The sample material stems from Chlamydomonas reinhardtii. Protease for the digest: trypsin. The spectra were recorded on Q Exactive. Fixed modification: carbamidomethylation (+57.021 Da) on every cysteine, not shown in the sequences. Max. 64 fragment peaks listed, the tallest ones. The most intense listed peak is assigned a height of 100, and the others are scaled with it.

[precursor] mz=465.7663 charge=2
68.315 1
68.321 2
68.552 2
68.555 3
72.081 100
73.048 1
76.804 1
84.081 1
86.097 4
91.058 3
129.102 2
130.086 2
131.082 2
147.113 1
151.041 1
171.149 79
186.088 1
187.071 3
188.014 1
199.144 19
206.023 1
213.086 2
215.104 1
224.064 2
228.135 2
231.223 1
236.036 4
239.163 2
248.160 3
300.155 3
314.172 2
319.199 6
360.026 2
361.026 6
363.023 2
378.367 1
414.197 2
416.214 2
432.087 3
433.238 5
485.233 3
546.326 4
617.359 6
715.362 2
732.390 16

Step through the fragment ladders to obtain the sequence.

The precursor appears at m/z 465.7663 with charge 2+; its neutral mass is 929.518 Da.

The y ions, taken from the C-terminus, build up from water plus a proton (19.018):
y1 147.113: +128.095 = K
y2 248.160: +101.047 = T
y3 319.199: +71.039 = A
y4 433.238: +114.039 = N
y5 546.326: +113.088 = L/I
y6 617.359: +71.033 = A
y7 732.390: +115.031 = D
Beyond the last y ion, up to the whole peptide (MH+): 198.14 = possibly V + V

For the b series, read from the N-terminus and start from a proton (1.007):
b2 199.144: +198.137 = possibly V + V
b3 314.172: +115.028 = D

What the steps support is [198.137 Da]DALNATK; they leave the rest open. L = Leu or Ile.

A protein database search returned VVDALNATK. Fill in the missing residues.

198.137 Da is VV, whose residues add up to 198.137.
Its calculated mass is 929.518 Da, and the precursor gives 929.518.

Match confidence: 99%
Fragment annotation:
  147.113 y1
  248.160 y2
  319.199 y3
  433.238 y4
  546.326 y5
  617.359 y6
  732.390 y7
  199.144 b2
  314.172 b3
  129.102 y1-H2O
  130.086 y1-NH3
  416.214 y4-NH3
  715.362 y7-NH3
  171.149 a2
  186.088 internal-NA
  187.071 internal-DA
  215.104 internal-VD
  228.135 internal-LN
  300.155 internal-DAL
  414.197 internal-DALN
  72.081 immonium V
  84.081 immonium K-NH3
  86.097 immonium L/I